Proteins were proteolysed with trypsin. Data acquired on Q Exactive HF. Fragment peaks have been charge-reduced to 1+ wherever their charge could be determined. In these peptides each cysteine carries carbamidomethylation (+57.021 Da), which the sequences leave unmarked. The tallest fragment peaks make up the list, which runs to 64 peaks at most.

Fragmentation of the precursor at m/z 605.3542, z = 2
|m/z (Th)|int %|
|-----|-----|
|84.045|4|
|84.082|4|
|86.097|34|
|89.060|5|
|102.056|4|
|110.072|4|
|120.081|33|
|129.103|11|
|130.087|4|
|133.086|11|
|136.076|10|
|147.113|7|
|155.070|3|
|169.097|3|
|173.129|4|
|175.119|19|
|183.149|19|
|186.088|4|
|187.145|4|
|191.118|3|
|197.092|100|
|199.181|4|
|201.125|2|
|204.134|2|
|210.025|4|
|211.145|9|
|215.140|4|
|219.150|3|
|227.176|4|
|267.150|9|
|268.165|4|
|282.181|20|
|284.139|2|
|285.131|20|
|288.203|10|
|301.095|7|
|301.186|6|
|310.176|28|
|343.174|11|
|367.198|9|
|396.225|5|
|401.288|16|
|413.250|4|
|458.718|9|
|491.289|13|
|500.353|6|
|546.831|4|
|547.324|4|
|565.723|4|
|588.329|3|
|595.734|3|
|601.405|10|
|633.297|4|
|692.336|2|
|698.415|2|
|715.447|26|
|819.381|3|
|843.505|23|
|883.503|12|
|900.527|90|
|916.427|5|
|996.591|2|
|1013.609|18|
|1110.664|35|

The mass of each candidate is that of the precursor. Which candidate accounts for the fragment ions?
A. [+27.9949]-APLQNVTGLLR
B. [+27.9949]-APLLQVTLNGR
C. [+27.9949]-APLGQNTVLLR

Candidate C, [+27.9949]-APLGQNTVLLR. Ion types: b and y; matched: 8 for A, 6 for B and 13 for C.

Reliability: 0.85
Matched peaks: 175.119 [y1] | 288.203 [y2] | 401.288 [y3] | 500.353 [y4] | 601.405 [y5] | 715.447 [y6] | 843.505 [y7] | 900.527 [y8] | 1013.609 [y9] | 1110.664 [y10] | 197.092 [b2] | 310.176 [b3] | 367.198 [b4] | 698.415 [y6-NH3] | 413.250 [y7-H2O++] | 883.503 [y8-NH3] | 996.591 [y9-NH3] | 546.831 [y10-H2O++] | 547.324 [y10-NH3++] | 692.336 [b7-H2O] | 169.097 [a2] | 282.181 [a3] | 173.129 [int. TV-CO] | 183.149 [int. PL-CO] | 186.088 [int. GQ] | 199.181 [int. LL-CO] | 201.125 [int. TV] | 211.145 [int. PL] | 227.176 [int. LL] | 268.165 [int. PLG] | 396.225 [int. PLGQ] | 84.045 [Q-NH3 immonium] | 86.097 [L/I immonium]